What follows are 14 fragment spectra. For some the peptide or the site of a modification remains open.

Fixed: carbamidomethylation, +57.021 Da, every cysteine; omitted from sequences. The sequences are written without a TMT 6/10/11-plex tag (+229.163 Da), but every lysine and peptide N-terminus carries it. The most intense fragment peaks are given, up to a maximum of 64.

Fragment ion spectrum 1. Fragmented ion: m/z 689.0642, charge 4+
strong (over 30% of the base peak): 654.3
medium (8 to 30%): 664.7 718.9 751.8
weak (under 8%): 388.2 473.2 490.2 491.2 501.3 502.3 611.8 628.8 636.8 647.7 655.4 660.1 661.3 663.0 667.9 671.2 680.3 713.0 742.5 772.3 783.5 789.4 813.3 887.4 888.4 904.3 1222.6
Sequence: SASTES(ph)GFHNHTDTAEGDVLAAAR
Est. probability: 25%
Other possibilities: SAS(ph)TESGFHNHTDTAEGDVLAAAR, probability 20%; S(ph)ASTESGFHNHTDTAEGDVLAAAR, probability 15%; SAST(ph)ESGFHNHTDTAEGDVLAAAR, probability 10%
These differ only in where the modification sits.
Peak annotations, assuming the first: 718.9 -> b(18)(3+) or b(19)-98(3+), 751.8 -> b(19)(3+), 680.3 -> b(17)(3+), 661.3 -> b(16)(3+), 501.3 -> y(5), 772.3 -> y(8), 502.3 -> y(5)+i

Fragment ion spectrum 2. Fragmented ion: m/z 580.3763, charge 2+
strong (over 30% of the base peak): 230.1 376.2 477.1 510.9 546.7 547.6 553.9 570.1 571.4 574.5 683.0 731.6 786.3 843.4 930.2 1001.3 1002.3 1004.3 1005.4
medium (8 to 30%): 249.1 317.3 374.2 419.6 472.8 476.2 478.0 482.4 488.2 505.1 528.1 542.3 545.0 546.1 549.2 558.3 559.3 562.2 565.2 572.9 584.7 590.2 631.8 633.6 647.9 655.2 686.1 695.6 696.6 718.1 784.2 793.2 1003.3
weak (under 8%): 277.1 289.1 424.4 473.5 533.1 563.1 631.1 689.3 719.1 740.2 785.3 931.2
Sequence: SGPVITK
Est. probability: 99%
Monoisotopic mass: 1158.7378 Da
Peak annotations: 571.4 -> precursor-18(2+), 477.1 -> y(2), 843.4 -> y(6), 376.2 -> y(1), 786.3 -> y(5), 570.1 -> b(4), 590.2 -> y(3), 374.2 -> b(2), 784.2 -> b(6), 542.3 -> a(4), 478.0 -> y(2)+i, 785.3 -> b(6)+i, 689.3 -> y(4), 289.1 -> a(1)

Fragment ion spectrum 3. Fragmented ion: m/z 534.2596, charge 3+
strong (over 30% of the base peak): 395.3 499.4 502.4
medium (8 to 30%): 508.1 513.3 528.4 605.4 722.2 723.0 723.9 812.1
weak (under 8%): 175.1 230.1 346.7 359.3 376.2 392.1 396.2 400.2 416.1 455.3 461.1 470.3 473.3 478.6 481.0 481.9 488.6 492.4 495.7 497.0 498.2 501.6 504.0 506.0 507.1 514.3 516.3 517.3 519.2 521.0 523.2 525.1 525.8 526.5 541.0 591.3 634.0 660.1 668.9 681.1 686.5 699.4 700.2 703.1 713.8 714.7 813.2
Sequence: KSDMCEGCR
Est. probability: 99%
Monoisotopic mass: 1599.7573 Da
Peak annotations: 395.3 -> b(3)(2+), 605.4 -> b(6)(2+), 528.4 -> precursor-18(3+), 812.1 -> y(6), 508.1 -> y(8)(2+), 634.0 -> b(7)(2+), 713.8 -> b(8)(2+), 392.1 -> y(3), 813.2 -> y(6)+i, 541.0 -> b(5)(2+)

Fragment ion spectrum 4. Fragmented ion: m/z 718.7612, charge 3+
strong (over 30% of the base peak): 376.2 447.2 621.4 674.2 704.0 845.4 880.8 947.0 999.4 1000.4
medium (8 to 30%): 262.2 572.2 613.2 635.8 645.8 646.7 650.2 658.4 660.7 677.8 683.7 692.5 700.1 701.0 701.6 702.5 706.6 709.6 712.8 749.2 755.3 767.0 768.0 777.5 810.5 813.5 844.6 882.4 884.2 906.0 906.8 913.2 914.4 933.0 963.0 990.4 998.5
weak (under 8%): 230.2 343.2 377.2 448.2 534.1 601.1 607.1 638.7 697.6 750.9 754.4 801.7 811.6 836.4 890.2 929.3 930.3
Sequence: LWELLKPNTPLESR
Est. probability: 99%
Monoisotopic mass: 2153.2614 Da
Peak annotations: 621.4 -> b(6)(2+), 947.0 -> b(12)(2+), 906.8 -> y(13)(2+), 777.5 -> b(9)(2+), 712.8 -> precursor-18(3+), 262.2 -> y(2), 658.4 -> b(3), 702.5 -> y(6), 749.2 -> y(11)(2+), 813.5 -> y(12)(2+), 692.5 -> y(10)(2+), 635.8 -> y(9)(2+), 882.4 -> b(11)(2+), 343.2 -> b(1)

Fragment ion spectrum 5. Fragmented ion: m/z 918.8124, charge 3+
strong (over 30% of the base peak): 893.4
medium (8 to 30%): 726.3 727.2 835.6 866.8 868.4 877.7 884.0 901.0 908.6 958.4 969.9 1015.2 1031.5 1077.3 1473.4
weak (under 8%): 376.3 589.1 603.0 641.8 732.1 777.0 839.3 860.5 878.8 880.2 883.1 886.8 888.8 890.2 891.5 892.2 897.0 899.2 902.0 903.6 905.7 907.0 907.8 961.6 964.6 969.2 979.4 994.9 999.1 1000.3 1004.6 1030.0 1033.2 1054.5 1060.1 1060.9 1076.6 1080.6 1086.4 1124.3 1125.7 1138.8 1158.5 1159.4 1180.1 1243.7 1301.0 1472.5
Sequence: LQAEDYNFDFPVSCLPGPVK
Est. probability: 90%
Monoisotopic mass: 2753.4140 Da
Peak annotations: 726.3 -> y(5), 1015.2 -> b(15)(2+), 958.4 -> b(14)(2+), 727.2 -> y(5)+i, 903.6 -> y(14)(2+), 376.3 -> y(1)

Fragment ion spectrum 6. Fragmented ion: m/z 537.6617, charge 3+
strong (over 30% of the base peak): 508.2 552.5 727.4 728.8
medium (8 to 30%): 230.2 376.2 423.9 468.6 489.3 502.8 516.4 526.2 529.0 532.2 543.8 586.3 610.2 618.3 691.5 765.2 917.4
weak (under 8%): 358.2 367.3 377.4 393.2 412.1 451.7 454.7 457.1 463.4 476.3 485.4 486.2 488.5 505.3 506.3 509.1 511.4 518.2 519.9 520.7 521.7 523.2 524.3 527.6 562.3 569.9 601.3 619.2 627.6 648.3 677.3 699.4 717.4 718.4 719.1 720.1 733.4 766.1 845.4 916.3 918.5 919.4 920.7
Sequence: YDQELKK
Est. probability: 99%
Monoisotopic mass: 1609.9648 Da
Peak annotations: 552.5 -> y(5)(2+), 508.2 -> b(2), 423.9 -> y(3)(2+), 376.2 -> y(1), 610.2 -> y(6)(2+), 543.8 -> y(5)-17(2+) or y(5)-18(2+), 618.3 -> b(6)(2+) or b(3)-18, 765.2 -> b(4), 509.1 -> b(2)+i, 766.1 -> b(4)+i, 488.5 -> y(4)(2+), 393.2 -> b(1), 733.4 -> y(2), 377.4 -> y(1)+i

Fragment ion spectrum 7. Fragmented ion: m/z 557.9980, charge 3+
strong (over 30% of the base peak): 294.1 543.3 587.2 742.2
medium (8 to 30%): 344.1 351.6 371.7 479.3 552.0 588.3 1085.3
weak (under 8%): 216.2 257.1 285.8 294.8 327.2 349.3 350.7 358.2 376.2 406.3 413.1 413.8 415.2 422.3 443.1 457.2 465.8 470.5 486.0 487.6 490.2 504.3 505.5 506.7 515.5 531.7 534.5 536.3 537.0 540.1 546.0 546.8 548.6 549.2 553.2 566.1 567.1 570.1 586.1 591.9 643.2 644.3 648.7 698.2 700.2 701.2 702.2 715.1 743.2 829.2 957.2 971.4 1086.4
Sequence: LQTAVSQQPNK
Est. probability: 99%
Monoisotopic mass: 1670.9721 Da
Peak annotations: 543.3 -> b(8)(2+), 587.2 -> y(3), 294.1 -> y(3)(2+), 742.2 -> b(5), 552.0 -> precursor-18(3+), 588.3 -> y(3)+i, 1085.3 -> b(8), 479.3 -> b(7)(2+), 371.7 -> b(5)(2+), 465.8 -> y(6)(2+), 643.2 -> b(4), 829.2 -> b(6), 415.2 -> b(6)(2+), 743.2 -> b(5)+i, 715.1 -> y(4), 1086.4 -> b(8)+i, 490.2 -> y(2), 422.3 -> y(5)(2+), 648.7 -> b(10)(2+), 570.1 -> y(3)-17, 443.1 -> a(2), 644.3 -> b(4)+i

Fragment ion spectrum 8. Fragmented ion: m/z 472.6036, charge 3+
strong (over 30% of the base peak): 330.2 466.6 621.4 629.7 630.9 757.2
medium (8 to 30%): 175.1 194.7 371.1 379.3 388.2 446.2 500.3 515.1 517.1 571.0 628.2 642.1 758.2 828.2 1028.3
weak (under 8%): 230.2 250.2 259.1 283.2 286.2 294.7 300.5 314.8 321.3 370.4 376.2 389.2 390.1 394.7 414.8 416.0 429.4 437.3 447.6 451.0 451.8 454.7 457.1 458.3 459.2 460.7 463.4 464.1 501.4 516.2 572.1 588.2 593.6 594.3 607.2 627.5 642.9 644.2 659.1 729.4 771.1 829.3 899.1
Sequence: WVIEAAEGRR
Est. probability: 99%
Monoisotopic mass: 1414.7884 Da
Peak annotations: 330.2 -> y(6)(2+), 621.4 -> b(9)(2+), 757.2 -> b(4), 466.6 -> precursor-18(3+), 515.1 -> b(2), 194.7 -> y(3)(2+), 628.2 -> b(3), 758.2 -> b(4)+i, 388.2 -> y(3) or a(1), 175.1 -> y(1), 571.0 -> y(5)-17, 517.1 -> y(4), 828.2 -> b(5), 379.3 -> b(4)(2+), 642.1 -> y(6)-17, 1028.3 -> b(7), 394.7 -> y(7)(2+), 588.2 -> y(5), 516.2 -> b(2)+i, 451.0 -> y(8)(2+), 416.0 -> b(1), 829.3 -> b(5)+i, 659.1 -> y(6), 572.1 -> y(5)-17+i, 642.9 -> y(6)-17+i

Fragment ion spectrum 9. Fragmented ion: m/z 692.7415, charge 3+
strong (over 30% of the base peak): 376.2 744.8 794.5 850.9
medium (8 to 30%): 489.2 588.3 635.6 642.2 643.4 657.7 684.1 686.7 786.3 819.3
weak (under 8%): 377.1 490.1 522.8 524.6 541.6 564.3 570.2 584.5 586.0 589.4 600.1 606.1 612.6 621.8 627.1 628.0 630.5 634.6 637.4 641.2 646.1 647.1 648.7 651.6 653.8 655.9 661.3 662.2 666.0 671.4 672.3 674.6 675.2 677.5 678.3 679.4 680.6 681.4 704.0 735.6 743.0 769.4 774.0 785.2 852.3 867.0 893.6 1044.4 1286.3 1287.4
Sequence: IFQALNGATDEVVLK
Est. probability: 90%
Monoisotopic mass: 2075.2032 Da
Peak annotations: 850.9 -> b(14)(2+), 744.8 -> b(12)(2+), 376.2 -> y(1), 489.2 -> y(2), 588.3 -> y(3), 377.1 -> y(1)+i, 570.2 -> y(3)-18, 589.4 -> y(3)+i, 1044.4 -> b(8)

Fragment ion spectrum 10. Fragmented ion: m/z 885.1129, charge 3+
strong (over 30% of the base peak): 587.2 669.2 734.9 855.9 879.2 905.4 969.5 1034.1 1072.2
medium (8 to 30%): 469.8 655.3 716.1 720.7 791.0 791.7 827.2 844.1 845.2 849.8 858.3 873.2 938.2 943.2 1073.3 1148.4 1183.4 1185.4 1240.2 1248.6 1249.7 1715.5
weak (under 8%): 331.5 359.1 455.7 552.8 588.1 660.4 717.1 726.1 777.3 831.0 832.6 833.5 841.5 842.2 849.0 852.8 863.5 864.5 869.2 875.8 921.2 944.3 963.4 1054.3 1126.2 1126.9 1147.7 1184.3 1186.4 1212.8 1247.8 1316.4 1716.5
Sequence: EFRFEPSSQMIEVQEGQNLR
Est. probability: 99%
Monoisotopic mass: 2652.3169 Da
Peak annotations: 855.9 -> b(12)(2+), 734.9 -> b(10)(2+), 1034.1 -> b(15)(2+), 1072.2 -> y(9), 905.4 -> b(13)(2+), 587.2 -> y(5), 669.2 -> b(9)(2+), 879.2 -> precursor-18(3+), 969.5 -> b(14)(2+), 844.1 -> y(7), 943.2 -> y(8), 791.7 -> b(11)(2+), 469.8 -> b(5)(2+), 1240.2 -> b(19)(2+), 716.1 -> y(6), 1185.4 -> y(10), 827.2 -> y(7)-17, 845.2 -> y(7)+i, 1073.3 -> y(9)+i, 1715.5 -> y(15), 1183.4 -> b(18)(2+), 858.3 -> y(15)(2+), 938.2 -> b(5), 849.8 -> y(15)-17(2+) or y(15)-18(2+), 1148.4 -> y(19)(2+), 921.2 -> b(5)-17, 944.3 -> y(8)+i, 1186.4 -> y(10)+i, 1316.4 -> y(11), 1716.5 -> y(15)+i, 331.5 -> b(3)(2+), 1126.2 -> b(17)(2+), 1054.3 -> y(9)-18, 717.1 -> y(6)+i, 588.1 -> y(5)+i

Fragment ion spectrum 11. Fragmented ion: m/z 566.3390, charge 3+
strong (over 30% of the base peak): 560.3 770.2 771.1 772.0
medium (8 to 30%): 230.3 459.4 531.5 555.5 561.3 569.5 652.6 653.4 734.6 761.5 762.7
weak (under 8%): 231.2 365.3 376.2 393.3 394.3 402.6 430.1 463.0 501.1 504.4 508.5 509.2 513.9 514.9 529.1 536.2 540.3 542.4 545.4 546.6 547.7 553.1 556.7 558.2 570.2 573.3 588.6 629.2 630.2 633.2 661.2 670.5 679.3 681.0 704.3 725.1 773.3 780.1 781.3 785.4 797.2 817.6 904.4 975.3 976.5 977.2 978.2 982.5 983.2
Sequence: YCQVKPSK
Est. probability: 99%
Monoisotopic mass: 1695.9950 Da
Peak annotations: 459.4 -> y(4)(2+), 569.5 -> b(5)(2+), 376.2 -> y(1), 661.2 -> b(7)(2+), 463.0 -> y(2), 553.1 -> b(2)

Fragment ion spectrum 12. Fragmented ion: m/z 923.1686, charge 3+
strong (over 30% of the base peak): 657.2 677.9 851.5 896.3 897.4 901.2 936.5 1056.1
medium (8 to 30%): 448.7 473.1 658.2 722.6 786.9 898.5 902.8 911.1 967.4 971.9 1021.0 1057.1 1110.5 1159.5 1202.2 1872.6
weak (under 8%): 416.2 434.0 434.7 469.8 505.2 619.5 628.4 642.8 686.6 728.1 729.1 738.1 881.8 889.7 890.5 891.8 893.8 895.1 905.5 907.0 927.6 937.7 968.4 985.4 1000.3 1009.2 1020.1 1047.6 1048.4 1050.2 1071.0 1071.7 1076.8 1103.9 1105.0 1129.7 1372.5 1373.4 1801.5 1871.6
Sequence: AQGEASNLATTVAEEVAPAAPSPK
Est. probability: 90%
Monoisotopic mass: 2766.4805 Da
Peak annotations: 936.5 -> b(17)(2+), 896.3 -> y(7), 901.2 -> b(16)(2+), 657.2 -> y(4), 897.4 -> y(7)+i, 1056.1 -> b(20)(2+), 851.5 -> b(15)(2+), 677.9 -> b(12)-18(2+), 658.2 -> y(4)+i, 967.4 -> y(8), 786.9 -> b(14)(2+), 722.6 -> b(13)(2+), 448.7 -> y(7)(2+), 1021.0 -> b(19)(2+), 473.1 -> y(2), 728.1 -> y(5), 1372.5 -> b(12), 1000.3 -> b(8), 1076.8 -> y(20)(2+), 1373.4 -> b(12)+i, 891.8 -> b(16)-18(2+), 686.6 -> b(12)(2+), 968.4 -> y(8)+i

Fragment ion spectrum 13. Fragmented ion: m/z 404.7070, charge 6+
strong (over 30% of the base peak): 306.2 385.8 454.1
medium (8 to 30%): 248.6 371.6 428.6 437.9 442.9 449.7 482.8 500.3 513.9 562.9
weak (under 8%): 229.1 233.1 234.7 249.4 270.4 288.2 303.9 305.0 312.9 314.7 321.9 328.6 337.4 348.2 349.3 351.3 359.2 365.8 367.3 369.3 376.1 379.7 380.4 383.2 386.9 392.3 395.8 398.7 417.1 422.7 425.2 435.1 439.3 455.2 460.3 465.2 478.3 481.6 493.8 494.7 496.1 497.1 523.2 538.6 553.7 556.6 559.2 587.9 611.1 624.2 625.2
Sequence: EHDYRDEHLDFIQAHLR
Est. probability: 99%
Monoisotopic mass: 2422.1981 Da
Peak annotations: 306.2 -> b(3)(2+), 442.9 -> y(7)(2+), 437.9 -> b(8)(3+), 500.3 -> y(8)(2+), 513.9 -> b(10)(3+), 562.9 -> b(11)(3+), 371.6 -> y(9)(3+), 248.6 -> b(2)(2+) or y(4)(2+), 624.2 -> y(5), 611.1 -> b(3), 288.2 -> y(2), 425.2 -> y(3), 359.2 -> b(1), 625.2 -> y(5)+i

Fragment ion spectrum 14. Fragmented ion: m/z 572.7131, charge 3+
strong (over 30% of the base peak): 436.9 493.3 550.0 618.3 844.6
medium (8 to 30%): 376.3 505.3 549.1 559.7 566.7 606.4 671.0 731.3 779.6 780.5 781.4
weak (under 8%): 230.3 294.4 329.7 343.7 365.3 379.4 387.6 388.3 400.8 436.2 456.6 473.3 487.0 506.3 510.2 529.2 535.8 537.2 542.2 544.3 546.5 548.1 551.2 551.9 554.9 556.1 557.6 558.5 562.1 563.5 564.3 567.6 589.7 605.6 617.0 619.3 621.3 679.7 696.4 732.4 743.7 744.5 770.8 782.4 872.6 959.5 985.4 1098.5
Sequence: KVADLILEK
Est. probability: 99%
Monoisotopic mass: 1715.1165 Da
Peak annotations: 436.9 -> b(4)(2+), 550.0 -> b(6)(2+), 493.3 -> b(5)(2+), 844.6 -> y(5), 618.3 -> y(3), 606.4 -> b(7)(2+), 505.3 -> y(2), 671.0 -> b(8)(2+), 376.3 -> y(1), 566.7 -> precursor-18(3+), 731.3 -> y(4), 379.4 -> b(3)(2+), 619.3 -> y(3)+i, 506.3 -> y(2)+i, 732.4 -> y(4)+i, 959.5 -> y(6), 343.7 -> b(2)(2+), 872.6 -> b(4)

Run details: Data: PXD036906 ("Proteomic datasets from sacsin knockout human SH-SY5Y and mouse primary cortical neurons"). Sample organism: Mus musculus. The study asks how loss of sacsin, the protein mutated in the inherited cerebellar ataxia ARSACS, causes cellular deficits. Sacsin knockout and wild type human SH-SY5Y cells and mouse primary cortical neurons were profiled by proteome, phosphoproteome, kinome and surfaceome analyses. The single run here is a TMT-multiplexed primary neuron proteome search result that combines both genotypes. Protease: trypsin. Method used for fragmentation: CID. Fragment tolerance: 0.5 m/z.